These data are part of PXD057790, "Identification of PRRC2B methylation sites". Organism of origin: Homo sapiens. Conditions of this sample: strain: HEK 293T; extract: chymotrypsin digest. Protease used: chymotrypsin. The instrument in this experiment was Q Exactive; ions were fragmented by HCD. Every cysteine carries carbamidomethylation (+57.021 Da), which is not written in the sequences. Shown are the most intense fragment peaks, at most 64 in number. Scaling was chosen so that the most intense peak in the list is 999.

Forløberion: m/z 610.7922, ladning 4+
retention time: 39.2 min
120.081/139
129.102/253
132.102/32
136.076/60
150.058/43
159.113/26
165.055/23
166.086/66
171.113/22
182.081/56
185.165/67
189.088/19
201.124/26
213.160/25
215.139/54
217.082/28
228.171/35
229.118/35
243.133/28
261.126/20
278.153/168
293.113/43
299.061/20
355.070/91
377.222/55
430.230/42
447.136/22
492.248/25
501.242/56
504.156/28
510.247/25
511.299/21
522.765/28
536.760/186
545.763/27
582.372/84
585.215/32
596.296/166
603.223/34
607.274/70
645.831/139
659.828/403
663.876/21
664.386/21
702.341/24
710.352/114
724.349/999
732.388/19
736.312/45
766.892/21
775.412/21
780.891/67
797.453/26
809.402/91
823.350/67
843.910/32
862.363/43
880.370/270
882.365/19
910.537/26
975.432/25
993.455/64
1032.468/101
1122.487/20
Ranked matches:
1) TREGRQSGEAFVELGSEDDVKM (confidence 99%)
Molecular formula: C100H162N30O39S | Mass error: +2.5 ppm | Protein: Heterogeneous nuclear ribonucleoprotein F (HNRNPF, P52597) | Residues: 48-69 | Taxon: Homo sapiens | Observed mass: 2439.140 Da
Assigned peaks:
120.081/139 = immonium F
129.102/253 = ?
132.102/32 = ?
136.076/60 = ?
150.058/43 = y1
159.113/26 = ?
165.055/23 = ?
166.086/66 = ?
171.113/22 = internal LG
182.081/56 = ?
185.165/67 = ?
189.088/19 = internal SE-CO
201.124/26 = internal VE-CO
213.160/25 = ?
215.139/54 = internal EL-CO
217.082/28 = internal SE
228.171/35 = internal VK
229.118/35 = internal VE
243.133/28 = internal EL
261.126/20 = y2-NH3
278.153/168 = y2
293.113/43 = ?
299.061/20 = ?
355.070/91 = ?
377.222/55 = y3
430.230/42 = ?
447.136/22 = internal SEDD
492.248/25 = y4
501.242/56 = b9 2+
504.156/28 = ?
510.247/25 = ?
511.299/21 = ?
522.765/28 = ?
536.760/186 = b10 2+
545.763/27 = ?
582.372/84 = ?
585.215/32 = ?
596.296/166 = ?
603.223/34 = ?
607.274/70 = y5
645.831/139 = ?
659.828/403 = b12 2+
663.876/21 = ?
664.386/21 = ?
702.341/24 = ?
710.352/114 = ?
724.349/999 = b13 2+
732.388/19 = ?
736.312/45 = y6
766.892/21 = ?
775.412/21 = ?
780.891/67 = b14 2+
797.453/26 = ?
809.402/91 = b15 2+
823.350/67 = y7
843.910/32 = b16-H2O 2+
862.363/43 = y8-H2O
880.370/270 = y8
882.365/19 = ?
910.537/26 = ?
975.432/25 = ?
993.455/64 = y9
1032.468/101 = b19 2+
1122.487/20 = ?